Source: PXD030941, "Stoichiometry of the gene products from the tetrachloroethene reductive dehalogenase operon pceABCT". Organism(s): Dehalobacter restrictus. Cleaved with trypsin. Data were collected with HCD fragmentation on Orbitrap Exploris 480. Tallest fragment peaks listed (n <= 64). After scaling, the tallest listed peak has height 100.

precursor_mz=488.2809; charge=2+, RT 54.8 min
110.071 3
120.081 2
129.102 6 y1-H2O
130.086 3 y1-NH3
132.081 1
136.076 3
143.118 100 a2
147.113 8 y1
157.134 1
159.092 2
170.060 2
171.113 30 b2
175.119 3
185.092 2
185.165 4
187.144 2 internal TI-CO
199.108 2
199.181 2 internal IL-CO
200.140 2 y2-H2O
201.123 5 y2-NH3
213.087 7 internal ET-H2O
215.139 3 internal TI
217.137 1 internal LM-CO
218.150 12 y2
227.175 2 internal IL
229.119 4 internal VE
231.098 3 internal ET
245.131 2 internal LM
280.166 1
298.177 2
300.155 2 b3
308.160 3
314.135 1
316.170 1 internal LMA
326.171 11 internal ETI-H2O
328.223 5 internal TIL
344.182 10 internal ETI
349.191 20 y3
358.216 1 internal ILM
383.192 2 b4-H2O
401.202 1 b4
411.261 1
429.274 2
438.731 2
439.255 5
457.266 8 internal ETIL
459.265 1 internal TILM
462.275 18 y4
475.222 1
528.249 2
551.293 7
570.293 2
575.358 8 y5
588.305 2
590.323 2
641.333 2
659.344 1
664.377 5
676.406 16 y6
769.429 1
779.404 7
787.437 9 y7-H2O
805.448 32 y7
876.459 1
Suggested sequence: AVETILMAK - 99%
Modifications: none
Elemental formula: C43H78N10O13S
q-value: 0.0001
Protein's organism: Dehalobacter restrictus
Measured neutral mass: 974.547 Da